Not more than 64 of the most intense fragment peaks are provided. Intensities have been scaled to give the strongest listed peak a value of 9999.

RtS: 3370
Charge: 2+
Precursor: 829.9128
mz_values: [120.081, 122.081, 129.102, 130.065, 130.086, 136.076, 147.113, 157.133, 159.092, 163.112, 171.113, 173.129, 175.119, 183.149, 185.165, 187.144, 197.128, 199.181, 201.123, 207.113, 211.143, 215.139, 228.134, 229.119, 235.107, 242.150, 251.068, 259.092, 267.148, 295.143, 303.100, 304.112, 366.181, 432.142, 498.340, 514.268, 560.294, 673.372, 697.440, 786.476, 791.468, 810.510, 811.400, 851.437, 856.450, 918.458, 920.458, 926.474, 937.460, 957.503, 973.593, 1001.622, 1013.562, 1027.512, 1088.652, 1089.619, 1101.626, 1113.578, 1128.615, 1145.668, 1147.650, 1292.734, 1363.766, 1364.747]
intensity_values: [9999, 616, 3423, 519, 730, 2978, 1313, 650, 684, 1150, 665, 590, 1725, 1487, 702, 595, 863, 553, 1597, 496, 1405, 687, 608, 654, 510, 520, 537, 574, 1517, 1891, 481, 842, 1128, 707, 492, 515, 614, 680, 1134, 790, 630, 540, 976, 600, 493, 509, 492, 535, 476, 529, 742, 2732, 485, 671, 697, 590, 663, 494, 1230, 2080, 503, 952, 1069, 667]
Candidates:
- [Acetyl]-MEEVDNIIIHTFR 99%
Cleavages seen: 6 of 12
From protein: Coiled-coil domain-containing protein 22 homolog (PMEA_00033129, A0AAU9W575)
Location: 1-13
Measured neutral mass: 1657.811 Da
Stretches of unproven order: M1-E2, D5-I8, H10-F12
Fragment ions:
120.081 → imm F
175.119 → y1
1128.615 → y9
432.142 → b3
673.372 → y5
560.294 → y4
303.100 → b2

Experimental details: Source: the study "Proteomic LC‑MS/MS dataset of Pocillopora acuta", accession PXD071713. This sample is of Pocillopora acuta origin. The proteins were cleaved with trypsin. Recorded with HCD fragmentation (instrument: Q Exactive HF).